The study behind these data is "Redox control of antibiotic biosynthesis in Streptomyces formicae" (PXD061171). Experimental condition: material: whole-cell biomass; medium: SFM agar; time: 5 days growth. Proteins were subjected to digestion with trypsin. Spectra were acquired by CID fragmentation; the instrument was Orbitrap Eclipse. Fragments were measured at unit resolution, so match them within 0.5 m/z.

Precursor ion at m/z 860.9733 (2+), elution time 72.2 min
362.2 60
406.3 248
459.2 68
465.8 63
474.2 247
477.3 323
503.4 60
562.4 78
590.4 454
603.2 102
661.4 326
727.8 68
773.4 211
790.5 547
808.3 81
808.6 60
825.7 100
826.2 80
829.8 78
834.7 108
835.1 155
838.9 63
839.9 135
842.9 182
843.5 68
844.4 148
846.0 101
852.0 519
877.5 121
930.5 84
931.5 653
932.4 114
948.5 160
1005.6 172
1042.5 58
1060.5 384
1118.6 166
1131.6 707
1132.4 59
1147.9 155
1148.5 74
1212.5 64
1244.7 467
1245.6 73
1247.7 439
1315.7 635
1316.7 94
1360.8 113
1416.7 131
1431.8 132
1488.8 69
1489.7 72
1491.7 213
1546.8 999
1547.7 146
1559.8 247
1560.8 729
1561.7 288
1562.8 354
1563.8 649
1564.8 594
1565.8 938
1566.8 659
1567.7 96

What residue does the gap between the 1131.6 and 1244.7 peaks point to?
The gap comes to 113.1. The residue that fits is leucine or isoleucine (L/I), residue mass 113.1.

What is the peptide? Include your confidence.
1. [+304.2071]-TALAESAGLELADR 0.99

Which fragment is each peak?
- 406.3: b1
- 459.2: b2-H2O
- 474.2: y4
- 477.3: b2
- 562.4: a3
- 590.4: b3
- 603.2: y5
- 661.4: b4
- 773.4: y7
- 790.5: b5
- 844.4: y8
- 852.0: p-H2O^2+
- 877.5: b6
- 930.5: b7-H2O
- 931.5: y9
- 932.4: y9 isotope
- 948.5: b7
- 1005.6: b8
- 1042.5: y10-H2O
- 1060.5: y10
- 1118.6: b9
- 1131.6: y11
- 1132.4: y11 isotope
- 1244.7: y12
- 1245.6: y12 isotope
- 1247.7: b10
- 1315.7: y13
- 1316.7: y13 isotope
- 1360.8: b11
- 1431.8: b12
- 1546.8: b13
- 1547.7: b13 isotope

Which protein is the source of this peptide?
Ferredoxin reductase (KY5_2526c, A0A291Q7Y9), residues 252 to 265.

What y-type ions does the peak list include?
y4, y5, y7, y8, y9, y10, y11, y12 and y13.

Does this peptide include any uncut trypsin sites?
No missed cleavages.